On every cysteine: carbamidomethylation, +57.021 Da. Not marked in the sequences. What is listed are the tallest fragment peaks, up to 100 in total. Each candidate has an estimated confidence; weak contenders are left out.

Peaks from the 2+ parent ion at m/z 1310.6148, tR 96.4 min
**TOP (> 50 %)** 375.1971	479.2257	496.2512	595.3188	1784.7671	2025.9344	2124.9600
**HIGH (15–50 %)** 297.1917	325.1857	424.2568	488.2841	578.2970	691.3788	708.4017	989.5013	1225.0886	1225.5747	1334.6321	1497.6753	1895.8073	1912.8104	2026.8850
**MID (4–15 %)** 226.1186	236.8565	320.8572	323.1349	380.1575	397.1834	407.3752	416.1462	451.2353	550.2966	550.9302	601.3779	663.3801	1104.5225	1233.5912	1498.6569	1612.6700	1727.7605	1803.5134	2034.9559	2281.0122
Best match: GNPAGVVLQGDDYTEDEMQIIAER (98%)
PTMs: none | Formula: C110H174N30O42S | Calculated monoisotopic mass: 2619.2123 Da | Precursor mass error: +1.1 ppm | Intensity explained: 80% | Backbone bonds with an ion: 15 of 23 | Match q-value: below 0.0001 | Protein: Uncharacterized isomerase YfhB (yfhB, O31570) | Species: Bacillus subtilis | Order not fixed by the main ion series: G1-N2, P3-G5, E17-Q19, A22-R24
Fragment matches:
ion	m/z
int PAG	226.1186
b4-NH3	323.1349
int PAGV	325.1857
y3	375.1971
b5-NH3	380.1575
b5	397.1834
int PAGVV	424.2568
b6-NH3	479.2257
y4	488.2841
b6	496.2512
b7-NH3	578.2970
b7	595.3188
y5	601.3779
b8-NH3	691.3788
b8	708.4017
y8	989.5013
y9	1104.5225
y22^2+	1225.0886
y10	1233.5912
y11	1334.6321
y12	1497.6753
b15-H2O	1498.6569
y14	1727.7605
y15	1784.7671
y16-NH3	1895.8073
y16	1912.8104
y17	2025.9344
y18	2124.9600

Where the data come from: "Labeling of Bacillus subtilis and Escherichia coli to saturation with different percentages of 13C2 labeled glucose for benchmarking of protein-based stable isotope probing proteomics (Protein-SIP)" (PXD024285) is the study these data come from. Species listed for the study: Escherichia coli and Bacillus subtilis subsp. subtilis 6051-HGW. Recorded for this sample: strain: ATCC 6051; material: cells; medium: Bacillus minimal medium with glucose; treatment: glucose-2-13C labeling; dose: 0% 13C2 glucose (natural abundance). Protease: trypsin. The instrument in this experiment was Q Exactive Plus; ions were fragmented by HCD.